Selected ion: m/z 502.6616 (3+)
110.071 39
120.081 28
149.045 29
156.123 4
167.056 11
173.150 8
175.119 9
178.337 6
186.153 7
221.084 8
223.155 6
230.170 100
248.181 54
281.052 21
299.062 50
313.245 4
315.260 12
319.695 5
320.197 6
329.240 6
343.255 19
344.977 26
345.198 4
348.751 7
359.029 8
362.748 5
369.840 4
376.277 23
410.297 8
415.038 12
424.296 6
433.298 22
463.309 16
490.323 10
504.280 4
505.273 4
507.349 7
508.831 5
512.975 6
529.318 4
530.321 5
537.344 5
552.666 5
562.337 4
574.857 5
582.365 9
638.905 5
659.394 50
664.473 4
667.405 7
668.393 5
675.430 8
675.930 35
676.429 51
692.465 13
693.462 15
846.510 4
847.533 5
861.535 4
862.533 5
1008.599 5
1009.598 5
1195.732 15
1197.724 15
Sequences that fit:
* (tmt)-LFK(tmt)PEGK(tmt) | 99%
Mods: a TMT 6/10/11-plex tag on the N-terminus, a TMT 6/10/11-plex tag on K3 and a TMT 6/10/11-plex tag on K7; Calculated mass: 1504.9586 Da; Precursor mass error: +2.9 ppm; Matched intensity: 33%; Backbone bonds with an ion: 6 of 6; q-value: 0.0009; Source protein: Myozenin-2 (MYOZ2, Q9NPC6); Location: 170-176; Residues whose order the peaks leave open: none
Peak labels: 120.08 -> imm. F, 230.17 -> intact tag, 315.26 -> a1, 343.26 -> b1, 376.28 -> y1, 424.30 -> b3(2+), 433.30 -> y2, 490.32 -> b2, 508.83 -> y5(2+), 537.34 -> b5(2+), 562.34 -> y3, 582.37 -> y6(2+), 659.39 -> y4

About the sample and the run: The sample under study is from Homo sapiens. Recorded for this sample: material: lower extremity artery. The digest was prepared with trypsin. Instrument and fragmentation method: TripleTOF 5600, HCD.